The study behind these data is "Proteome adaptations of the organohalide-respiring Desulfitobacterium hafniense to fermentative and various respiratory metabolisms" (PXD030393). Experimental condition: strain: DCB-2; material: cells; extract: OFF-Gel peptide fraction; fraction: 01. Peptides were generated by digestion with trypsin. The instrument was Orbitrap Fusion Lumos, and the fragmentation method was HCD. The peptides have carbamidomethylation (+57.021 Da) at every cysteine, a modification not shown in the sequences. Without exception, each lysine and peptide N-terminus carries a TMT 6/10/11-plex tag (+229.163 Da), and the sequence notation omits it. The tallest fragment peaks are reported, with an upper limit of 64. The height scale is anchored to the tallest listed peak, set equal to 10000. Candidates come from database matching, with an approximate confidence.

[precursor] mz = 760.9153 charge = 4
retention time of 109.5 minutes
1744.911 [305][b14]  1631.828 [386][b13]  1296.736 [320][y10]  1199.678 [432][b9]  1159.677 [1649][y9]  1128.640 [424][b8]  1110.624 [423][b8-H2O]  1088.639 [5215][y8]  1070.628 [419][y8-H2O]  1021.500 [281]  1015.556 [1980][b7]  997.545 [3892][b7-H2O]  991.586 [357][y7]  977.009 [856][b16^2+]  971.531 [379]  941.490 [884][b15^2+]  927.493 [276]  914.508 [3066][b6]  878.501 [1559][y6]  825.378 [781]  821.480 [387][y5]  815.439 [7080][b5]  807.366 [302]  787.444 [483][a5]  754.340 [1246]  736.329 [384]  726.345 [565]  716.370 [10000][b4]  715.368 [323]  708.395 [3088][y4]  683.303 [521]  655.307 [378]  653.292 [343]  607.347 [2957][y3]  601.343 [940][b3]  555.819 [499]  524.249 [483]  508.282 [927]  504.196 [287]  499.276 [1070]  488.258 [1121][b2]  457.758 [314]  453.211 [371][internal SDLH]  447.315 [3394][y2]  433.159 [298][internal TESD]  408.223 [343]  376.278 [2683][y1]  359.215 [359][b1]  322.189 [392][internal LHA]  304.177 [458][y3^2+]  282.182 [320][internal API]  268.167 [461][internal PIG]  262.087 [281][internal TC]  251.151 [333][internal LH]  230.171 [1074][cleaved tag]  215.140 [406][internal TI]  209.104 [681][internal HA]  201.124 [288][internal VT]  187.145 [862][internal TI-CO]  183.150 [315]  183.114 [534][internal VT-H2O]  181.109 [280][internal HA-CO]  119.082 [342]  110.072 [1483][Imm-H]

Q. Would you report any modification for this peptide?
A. Modifications to report: none.

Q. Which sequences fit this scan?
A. EEIDVVTIATESDLHAPIGITCAK
Certainty: 0.99

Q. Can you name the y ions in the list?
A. y1, y2, y3, y4, y5, y6, y7, y8, y9 and y10.

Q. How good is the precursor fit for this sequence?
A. Since the calculated m/z is 760.9124, the error works out to +3.8 ppm.

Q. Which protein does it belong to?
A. Oxidoreductase domain protein (Dhaf_4503, B8FWK6), residues 64 to 87.

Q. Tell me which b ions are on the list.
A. b1, b2, b3, b4, b5, b6, b7, b8, b9, b13, b14, b15 and b16.